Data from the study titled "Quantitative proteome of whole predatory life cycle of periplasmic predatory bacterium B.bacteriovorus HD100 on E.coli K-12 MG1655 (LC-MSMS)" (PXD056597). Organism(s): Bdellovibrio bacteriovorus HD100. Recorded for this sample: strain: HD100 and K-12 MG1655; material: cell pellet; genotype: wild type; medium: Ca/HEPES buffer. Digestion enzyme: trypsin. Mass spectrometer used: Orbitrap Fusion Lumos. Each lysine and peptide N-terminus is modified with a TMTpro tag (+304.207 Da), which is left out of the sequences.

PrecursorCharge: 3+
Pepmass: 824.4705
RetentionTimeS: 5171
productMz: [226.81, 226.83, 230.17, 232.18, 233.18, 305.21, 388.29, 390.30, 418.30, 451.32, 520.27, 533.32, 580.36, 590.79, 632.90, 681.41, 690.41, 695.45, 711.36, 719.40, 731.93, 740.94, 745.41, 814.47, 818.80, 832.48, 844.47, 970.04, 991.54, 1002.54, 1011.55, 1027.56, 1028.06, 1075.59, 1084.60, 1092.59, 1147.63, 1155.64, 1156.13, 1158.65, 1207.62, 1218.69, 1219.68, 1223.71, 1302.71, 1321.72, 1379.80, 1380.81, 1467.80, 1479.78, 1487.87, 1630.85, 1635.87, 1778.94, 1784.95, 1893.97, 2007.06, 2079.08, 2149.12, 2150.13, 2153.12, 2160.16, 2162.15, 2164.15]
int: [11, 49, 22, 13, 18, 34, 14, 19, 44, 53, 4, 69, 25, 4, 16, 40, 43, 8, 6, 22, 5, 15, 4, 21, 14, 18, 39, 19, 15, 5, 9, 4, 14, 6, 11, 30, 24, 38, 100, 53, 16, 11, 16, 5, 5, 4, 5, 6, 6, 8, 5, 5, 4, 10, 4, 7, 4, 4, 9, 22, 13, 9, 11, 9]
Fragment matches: 451.32 = y1+ +K | 580.36 = y2+ +E | 681.41 = y3+ +T | 844.47 = y4+ +Y | 991.54 = y5+ +F | 1092.59 = y6+ +T | 1207.62 = y7+ +D | 970.04 = y10++ +WLK | 1027.56 = y11++ +D | 418.30 = b1+ +I | 533.32 = b2+ +D | 719.40 = b3+ +W | 832.48 = b4+ +L | 632.90 = b5++ +K | 690.41 = b6++ +D | 740.94 = b7++ +T | 814.47 = b8++ +F | 731.93 = b7-H2O++ | 390.30 = a1+ | 818.80 = p-NH3+++ | 305.21 = intact tag
Peptide candidates:
- IDWLKDTFYTEK | 99%
Mods: only the fixed ones | Monoisotopic mass: 2470.3929 Da | Precursor error: -1.3 ppm | Matched intensity: 49% | Bond coverage: 11 of 11 | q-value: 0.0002 | From protein: Potassium voltage-gated channel, shaker-related subfamily, beta member (Bd3502, Q6MHN8) | Measured neutral mass: 2470.390 Da